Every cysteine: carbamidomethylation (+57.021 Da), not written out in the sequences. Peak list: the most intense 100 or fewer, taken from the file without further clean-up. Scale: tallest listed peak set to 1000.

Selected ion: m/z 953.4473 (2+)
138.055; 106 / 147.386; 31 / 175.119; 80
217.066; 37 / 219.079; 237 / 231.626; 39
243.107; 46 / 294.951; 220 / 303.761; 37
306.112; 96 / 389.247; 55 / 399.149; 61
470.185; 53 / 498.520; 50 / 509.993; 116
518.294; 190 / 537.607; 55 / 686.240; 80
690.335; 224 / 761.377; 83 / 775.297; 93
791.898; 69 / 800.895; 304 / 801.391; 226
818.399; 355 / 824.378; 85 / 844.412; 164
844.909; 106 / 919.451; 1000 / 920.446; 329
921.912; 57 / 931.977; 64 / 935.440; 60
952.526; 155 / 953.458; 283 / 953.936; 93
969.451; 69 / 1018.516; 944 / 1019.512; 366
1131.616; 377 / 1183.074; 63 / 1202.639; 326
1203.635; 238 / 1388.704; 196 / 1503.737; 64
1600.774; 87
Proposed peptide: AM(ox)SPDGEAIVTGAGDETLR
Confidence: almost certain
Calculated mass: 1904.8786 Da; Mass error: +0.8 ppm; Bond coverage: 14 of 18; Species: Homo sapiens; Precursor neutral mass: 1904.880 Da; Residues the ladder does not order: A1-M2, G6-E7, G14-D15, T17-L18
Peak assignments: 175.12 y1, 389.25 y3, 518.29 y4, 690.34 y6, 761.38 y7, 818.40 y8, 919.45 y9, 1018.52 y10, 1131.62 y11, 1202.64 y12, 1388.70 y14, 1503.74 y15, 1600.77 y16, 800.90 y16++, 844.41 y17++, 219.08 b2, 306.11 b3, 775.30 b8, 791.90 y16-H2O++, 686.24 b7-H2O, 824.38 b9-CH4SO, 969.45 b10-H2O, 399.15 int(PDGE), 470.19 int(PDGEA), 801.39 y16++ isotope, 844.91 y17++ isotope, 920.45 y9 isotope, 1019.51 y10 isotope, 1203.64 y12 isotope

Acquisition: The sample analysed here came from Homo sapiens. Fragmentation was carried out by HCD.